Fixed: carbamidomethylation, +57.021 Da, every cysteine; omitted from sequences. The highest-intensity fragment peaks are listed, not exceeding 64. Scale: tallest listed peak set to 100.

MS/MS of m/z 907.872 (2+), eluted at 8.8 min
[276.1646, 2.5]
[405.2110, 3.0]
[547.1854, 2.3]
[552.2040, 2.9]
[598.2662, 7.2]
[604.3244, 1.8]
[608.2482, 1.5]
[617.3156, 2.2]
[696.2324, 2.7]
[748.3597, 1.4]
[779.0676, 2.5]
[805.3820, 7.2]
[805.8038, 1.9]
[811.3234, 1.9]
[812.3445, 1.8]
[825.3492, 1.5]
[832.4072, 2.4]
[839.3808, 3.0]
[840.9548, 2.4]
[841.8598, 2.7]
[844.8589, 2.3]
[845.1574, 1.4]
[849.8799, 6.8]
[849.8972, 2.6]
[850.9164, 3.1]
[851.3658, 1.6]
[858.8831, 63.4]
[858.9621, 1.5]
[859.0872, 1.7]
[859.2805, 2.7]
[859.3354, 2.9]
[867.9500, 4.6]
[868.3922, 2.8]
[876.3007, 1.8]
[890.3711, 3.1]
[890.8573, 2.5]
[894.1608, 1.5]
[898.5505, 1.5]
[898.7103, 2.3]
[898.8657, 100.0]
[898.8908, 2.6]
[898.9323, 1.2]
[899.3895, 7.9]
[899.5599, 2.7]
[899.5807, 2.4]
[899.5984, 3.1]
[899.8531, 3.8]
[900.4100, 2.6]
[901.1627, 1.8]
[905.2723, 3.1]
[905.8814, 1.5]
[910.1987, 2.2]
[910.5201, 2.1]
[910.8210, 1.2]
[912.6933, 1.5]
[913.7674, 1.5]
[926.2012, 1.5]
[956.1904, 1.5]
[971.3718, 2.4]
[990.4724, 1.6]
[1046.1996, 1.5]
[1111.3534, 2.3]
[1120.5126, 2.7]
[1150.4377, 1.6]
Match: EGRGES[Phospho]ENAGTNQETR - 90%
Calculated mass: 1813.7228 Da | Share of listed intensity explained: 59% | Cleavages seen: 6 of 15 | Protein: Serine/arginine-rich splicing factor 4 (SRSF4, Q08170) | Location: 426-441
Explained peaks:
[276.1646, 2.5] y2+
[405.2110, 3.0] y3+
[547.1854, 2.3] unknown
[552.2040, 2.9] unknown
[598.2662, 7.2] b6-H3PO4+
[604.3244, 1.8] unknown
[608.2482, 1.5] unknown
[617.3156, 2.2] unknown
[696.2324, 2.7] b6+
[748.3597, 1.4] y6+
[779.0676, 2.5] unknown
[805.3820, 7.2] y7+
[805.8038, 1.9] unknown
[811.3234, 1.9] unknown
[812.3445, 1.8] unknown
[825.3492, 1.5] unknown
[832.4072, 2.4] unknown
[839.3808, 3.0] unknown
[840.9548, 2.4] unknown
[841.8598, 2.7] unknown
[844.8589, 2.3] unknown
[845.1574, 1.4] unknown
[849.8799, 6.8] unknown
[849.8972, 2.6] unknown
[850.9164, 3.1] unknown
[851.3658, 1.6] unknown
[858.8831, 63.4] precursor-H3PO4++
[858.9621, 1.5] unknown
[859.0872, 1.7] unknown
[859.2805, 2.7] unknown
[859.3354, 2.9] unknown
[867.9500, 4.6] unknown
[868.3922, 2.8] unknown
[876.3007, 1.8] unknown
[890.3711, 3.1] unknown
[890.8573, 2.5] unknown
[894.1608, 1.5] unknown
[898.5505, 1.5] unknown
[898.7103, 2.3] unknown
[898.8657, 100.0] precursor-H2O++
[898.8908, 2.6] unknown
[898.9323, 1.2] unknown
[899.3895, 7.9] unknown
[899.5599, 2.7] unknown
[899.5807, 2.4] unknown
[899.5984, 3.1] unknown
[899.8531, 3.8] unknown
[900.4100, 2.6] unknown
[901.1627, 1.8] unknown
[905.2723, 3.1] unknown
[905.8814, 1.5] unknown
[910.1987, 2.2] unknown
[910.5201, 2.1] unknown
[910.8210, 1.2] unknown
[912.6933, 1.5] unknown
[913.7674, 1.5] unknown
[926.2012, 1.5] unknown
[956.1904, 1.5] unknown
[971.3718, 2.4] unknown
[990.4724, 1.6] y9+
[1046.1996, 1.5] unknown
[1111.3534, 2.3] unknown
[1120.5126, 2.7] unknown
[1150.4377, 1.6] b11-H2O+

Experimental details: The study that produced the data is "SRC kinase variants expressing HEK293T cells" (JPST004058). Source species: Homo sapiens. Protein cleavage by trypsin.